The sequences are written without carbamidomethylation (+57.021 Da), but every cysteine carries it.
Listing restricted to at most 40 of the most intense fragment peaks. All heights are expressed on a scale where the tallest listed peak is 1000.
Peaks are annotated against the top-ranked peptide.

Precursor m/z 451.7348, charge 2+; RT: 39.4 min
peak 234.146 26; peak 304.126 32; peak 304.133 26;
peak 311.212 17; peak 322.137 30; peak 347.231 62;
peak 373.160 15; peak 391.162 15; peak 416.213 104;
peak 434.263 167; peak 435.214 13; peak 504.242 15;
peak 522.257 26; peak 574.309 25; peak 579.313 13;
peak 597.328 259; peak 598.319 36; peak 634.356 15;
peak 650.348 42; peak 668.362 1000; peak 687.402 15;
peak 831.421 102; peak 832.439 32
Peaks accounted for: y(2) 234.146 | y(3) 347.231 | y(4) 434.263 | y(5) 597.328 | y(6) 668.362 | y(7) 831.421 | y(7)++ 416.213 | y(5)-H2O 579.313 | y(6)-H2O 650.348
Best hit: AYAYSLSK
Confidence in the match: almost certain
Modifications: none; Elemental formula: C42H63N9O13; Backbone bonds with an ion: 6 of 7; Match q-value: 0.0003; Measured neutral mass: 901.455 Da

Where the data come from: Digested with trypsin. Instrument = timsTOF HT.